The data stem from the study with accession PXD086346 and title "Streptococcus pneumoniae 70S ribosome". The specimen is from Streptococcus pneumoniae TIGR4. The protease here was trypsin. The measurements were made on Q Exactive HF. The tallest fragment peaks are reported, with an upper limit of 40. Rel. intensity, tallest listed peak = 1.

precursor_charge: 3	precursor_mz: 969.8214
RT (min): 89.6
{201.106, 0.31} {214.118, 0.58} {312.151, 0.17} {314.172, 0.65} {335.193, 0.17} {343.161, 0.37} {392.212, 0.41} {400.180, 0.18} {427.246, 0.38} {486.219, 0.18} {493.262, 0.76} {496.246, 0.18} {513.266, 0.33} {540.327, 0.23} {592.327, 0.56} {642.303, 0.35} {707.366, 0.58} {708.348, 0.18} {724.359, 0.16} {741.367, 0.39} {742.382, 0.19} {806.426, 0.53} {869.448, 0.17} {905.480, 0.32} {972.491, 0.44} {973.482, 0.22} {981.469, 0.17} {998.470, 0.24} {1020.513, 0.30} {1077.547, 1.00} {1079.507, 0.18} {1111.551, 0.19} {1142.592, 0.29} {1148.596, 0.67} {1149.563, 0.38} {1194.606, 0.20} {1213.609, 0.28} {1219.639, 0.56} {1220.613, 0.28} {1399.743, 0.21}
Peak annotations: 214.118 [b2], 314.172 [int. AEI], 335.193 [y3], 343.161 [b3], 392.212 [y4], 400.180 [b4], 493.262 [y5], 496.246 [b5-NH3], 513.266 [b5], 592.327 [y6], 642.303 [b6], 707.366 [y7], 724.359 [b7-NH3], 741.367 [b7], 806.426 [y8], 869.448 [b9], 905.480 [y9], 981.469 [b10-NH3], 998.470 [b10], 1020.513 [y10], 1077.547 [y11], 1111.551 [b11], 1148.596 [y12], 1194.606 [b12-H2O], 1219.639 [y13]
Suggested sequence: NVEGLEVGAEITVETFAAGDVVDVTGTSK
Estimated confidence: firm, 99%
Could also be: -
Mods: none; Elemental formula: C125H203N31O48; Calculated mass: 2906.4397 Da; Backbone bonds with an ion: 20 of 28; Protein: Large ribosomal subunit protein uL3 (rplC, Q97SV5); Measured neutral mass: 2906.442 Da; Order not shown by the fragments: N1-V2, G8-A9, T12-F16, T27-K29